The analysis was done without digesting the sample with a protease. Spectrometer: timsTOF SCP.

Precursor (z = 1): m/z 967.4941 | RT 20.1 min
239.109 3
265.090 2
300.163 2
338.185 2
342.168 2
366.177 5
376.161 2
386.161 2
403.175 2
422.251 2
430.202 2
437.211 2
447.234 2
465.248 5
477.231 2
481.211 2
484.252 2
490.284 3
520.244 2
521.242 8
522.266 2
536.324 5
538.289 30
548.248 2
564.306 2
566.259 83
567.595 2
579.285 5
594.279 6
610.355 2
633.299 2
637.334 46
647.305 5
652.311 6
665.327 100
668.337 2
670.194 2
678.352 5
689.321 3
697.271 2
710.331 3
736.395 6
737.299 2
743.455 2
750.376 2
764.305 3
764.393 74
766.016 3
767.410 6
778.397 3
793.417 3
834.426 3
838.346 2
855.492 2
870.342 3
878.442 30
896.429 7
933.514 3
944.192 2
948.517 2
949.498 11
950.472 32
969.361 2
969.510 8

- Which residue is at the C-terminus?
  That is alanine (A).

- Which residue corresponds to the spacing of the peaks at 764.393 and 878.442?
  With a residue mass of 114.043, asparagine (N) matches the gap of 114.049.

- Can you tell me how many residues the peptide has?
  Residues: 9.

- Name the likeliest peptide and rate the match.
  AEVEHVVNA
Confidence in the match: firm, 99%

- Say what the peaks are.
  b3 = 300.163 | internal VEH = 366.177 | internal VEHV = 465.248 | y5-17 = 522.266 | b5-18 = 548.248 | b5 = 566.259 | a6 = 637.334 | b6-18 = 647.305 | b6 = 665.327 | y6 = 668.337 | a7 = 736.395 | y7-17 = 750.376 | b7 = 764.393 | y7 = 767.410 | b8 = 878.442 | precursor-17 = 950.472

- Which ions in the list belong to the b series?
  b3, b5, b6, b7 and b8.

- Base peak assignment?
  The m/z 665.327 peak is b6, meaning the first 6 residues (AEVEHV), charge 1+.